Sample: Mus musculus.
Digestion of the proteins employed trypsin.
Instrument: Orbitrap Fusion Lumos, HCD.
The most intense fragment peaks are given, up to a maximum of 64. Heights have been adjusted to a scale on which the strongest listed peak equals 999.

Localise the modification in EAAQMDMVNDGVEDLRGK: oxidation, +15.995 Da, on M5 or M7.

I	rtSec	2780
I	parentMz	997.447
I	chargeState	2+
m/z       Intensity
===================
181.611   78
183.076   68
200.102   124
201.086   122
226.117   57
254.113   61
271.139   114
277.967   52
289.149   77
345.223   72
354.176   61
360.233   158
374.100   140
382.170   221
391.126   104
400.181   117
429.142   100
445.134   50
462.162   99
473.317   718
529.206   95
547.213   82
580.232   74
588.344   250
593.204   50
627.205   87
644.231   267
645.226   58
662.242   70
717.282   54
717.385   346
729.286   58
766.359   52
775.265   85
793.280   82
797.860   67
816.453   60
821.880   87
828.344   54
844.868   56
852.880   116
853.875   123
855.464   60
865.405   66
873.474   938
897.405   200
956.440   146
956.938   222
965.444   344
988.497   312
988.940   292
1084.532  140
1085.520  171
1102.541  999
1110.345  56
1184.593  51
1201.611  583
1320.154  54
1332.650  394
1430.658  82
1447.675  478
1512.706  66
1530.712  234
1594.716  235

A modification at M5 accounts for b5 at 547.213, y12 at 1332.650 and y13 at 1447.675, whereas one at M7 does not. The modification lies on M5, hence EAAQM[Oxidation]DMVNDGVEDLRGK.

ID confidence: high, 99%
What each peak is: 360.233 [y3], 473.317 [y4], 588.344 [y5], 717.385 [y6], 816.453 [y7], 873.474 [y8], 988.497 [y9], 1102.541 [y10], 1201.611 [y11], 1332.650 [y12], 1447.675 [y13], 1594.716 [y14], 797.860 [y14(2+)], 897.405 [y16(2+)], 201.086 [b2], 400.181 [b4], 547.213 [b5], 662.242 [b6], 793.280 [b7], 855.464 [y8-H2O], 1084.532 [y10-H2O], 1085.520 [y10-NH3], 1184.593 [y11-NH3], 1430.658 [y13-NH3], 1530.712 [y14-CH4SO], 852.880 [y15-H2O(2+)], 865.405 [y16-CH4SO(2+)], 183.076 [b2-H2O], 254.113 [b3-H2O], 382.170 [b4-H2O], 529.206 [b5-H2O], 644.231 [b6-H2O], 729.286 [b7-CH4SO], 775.265 [b7-H2O], 965.444 [parent-CH4SO(2+)], 988.940 [parent-NH3(2+)], 200.102 [int(AQ)], 271.139 [int(AAQ)], 391.126 [int(QM[Oxidation]D)], 462.162 [int(AQM[Oxidation]D)]